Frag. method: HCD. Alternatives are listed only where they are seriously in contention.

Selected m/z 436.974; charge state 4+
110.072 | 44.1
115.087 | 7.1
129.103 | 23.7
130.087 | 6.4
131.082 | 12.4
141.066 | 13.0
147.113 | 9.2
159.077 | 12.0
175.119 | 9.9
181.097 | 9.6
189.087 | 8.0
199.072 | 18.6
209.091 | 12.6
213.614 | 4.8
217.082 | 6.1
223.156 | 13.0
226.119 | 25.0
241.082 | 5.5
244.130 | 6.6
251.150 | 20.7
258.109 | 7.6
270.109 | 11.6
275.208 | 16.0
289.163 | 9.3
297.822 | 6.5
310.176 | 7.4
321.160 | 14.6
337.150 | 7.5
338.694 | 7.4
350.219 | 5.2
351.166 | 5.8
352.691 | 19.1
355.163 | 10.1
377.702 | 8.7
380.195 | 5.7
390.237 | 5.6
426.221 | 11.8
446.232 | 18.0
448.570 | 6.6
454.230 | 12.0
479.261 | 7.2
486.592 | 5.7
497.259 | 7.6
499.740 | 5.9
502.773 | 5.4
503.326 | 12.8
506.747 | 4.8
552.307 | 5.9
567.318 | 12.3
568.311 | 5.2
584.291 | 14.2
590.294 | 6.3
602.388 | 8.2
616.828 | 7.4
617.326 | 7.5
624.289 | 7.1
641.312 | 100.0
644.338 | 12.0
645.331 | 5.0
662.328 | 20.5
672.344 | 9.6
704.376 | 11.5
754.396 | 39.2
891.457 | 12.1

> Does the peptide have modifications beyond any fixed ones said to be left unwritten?
No modifications to list.

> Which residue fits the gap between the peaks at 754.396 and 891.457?
The gap equals 137.061 and corresponds to histidine (H), which has a residue mass of 137.059.

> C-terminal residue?
Arginine (R).

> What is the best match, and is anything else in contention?
* ASEPQEVLHIGSAHNR (prob. 99%)

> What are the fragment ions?
175.12 → y(1)
289.16 → y(2)
426.22 → y(3)
213.61 → y(3)++
497.26 → y(4)
584.29 → y(5)
641.31 → y(6)
321.16 → y(6)++
754.40 → y(7)
377.70 → y(7)++
891.46 → y(8)
446.23 → y(8)++
297.82 → y(8)+++
502.77 → y(9)++
552.31 → y(10)++
616.83 → y(11)++
486.59 → y(13)+++
159.08 → b(2)
624.29 → y(6)-NH3
672.34 → y(12)-NH3++
141.07 → b(2)-H2O
270.11 → b(3)-H2O
131.08 → a(2)
189.09 → SE-CO internal
199.07 → SE-H2O internal
217.08 → SE internal
223.16 → LH-CO internal
226.12 → PQ internal
251.15 → LH internal
258.11 → QE internal
337.15 → EPQ-H2O internal
350.22 → VLH internal
355.16 → EPQ internal
454.23 → PQEV internal
479.26 → EVLH internal
567.32 → PQEVL internal
704.38 → PQEVLH internal
110.07 → H immonium
617.33 → y(11)++ M+1

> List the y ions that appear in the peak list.
y1, y2, y3, y4, y5, y6, y7, y8, y9, y10, y11 and y13.